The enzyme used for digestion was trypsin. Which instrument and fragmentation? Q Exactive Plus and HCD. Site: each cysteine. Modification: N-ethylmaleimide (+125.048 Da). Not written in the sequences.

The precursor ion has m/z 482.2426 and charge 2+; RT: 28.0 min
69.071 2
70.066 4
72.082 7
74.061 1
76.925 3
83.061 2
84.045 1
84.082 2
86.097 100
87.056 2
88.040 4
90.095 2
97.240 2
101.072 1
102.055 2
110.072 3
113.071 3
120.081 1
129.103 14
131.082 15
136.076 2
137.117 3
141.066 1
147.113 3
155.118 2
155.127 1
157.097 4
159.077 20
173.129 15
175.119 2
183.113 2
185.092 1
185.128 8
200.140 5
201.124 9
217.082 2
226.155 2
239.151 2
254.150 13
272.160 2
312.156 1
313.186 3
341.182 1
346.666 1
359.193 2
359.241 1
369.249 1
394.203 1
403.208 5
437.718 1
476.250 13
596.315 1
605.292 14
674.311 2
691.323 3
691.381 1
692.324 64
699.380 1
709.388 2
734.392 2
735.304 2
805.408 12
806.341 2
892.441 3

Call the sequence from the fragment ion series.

Given a precursor m/z of 482.2426 and a charge of 2+, the neutral mass equals 962.471 Da.

Starting from water plus a proton (19.018), the y series reads from the C-terminus:
y1 185.128: +166.110 = R(+10.01)
y2 313.186: +128.058 = Q
y3 476.250: +163.064 = Y
y4 605.292: +129.042 = E
y5 692.324: +87.032 = S
y6 805.408: +113.084 = L/I
y7 892.441: +87.033 = S
The last y ion falls 71.04 short of MH+, which corresponds to A

Reading the b ions from the N-terminus, with a proton (1.007) as the start:
b2 159.077: +158.070 = a gap (could be A + S, or G + T, in either order)
b3 272.160: +113.083 = L/I
b4 359.193: +87.033 = S

matched_peptide = ASISEYQR(+10); calculated_mass = 962.470 Da. The masses do not tell L from I, so that choice is not read from the ladders.

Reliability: 0.99
Peak labels:
mz,ion
84.05,immonium E-18
86.10,immonium L/I
101.07,immonium Q
102.06,immonium E
131.08,a2
136.08,immonium Y
141.07,b2-18
159.08,b2
173.13,int(SI-28)
183.11,int(SI-18)
185.13,y1
201.12,int(SI)
217.08,int(SE)
254.15,b3-18
272.16,b3
313.19,y2
341.18,b4-18
346.67,y5^2
359.19,b4
394.20,y6-18^2
403.21,y6^2
437.72,y7-18^2
476.25,y3
605.29,y4
674.31,y5-18
692.32,y5
805.41,y6
892.44,y7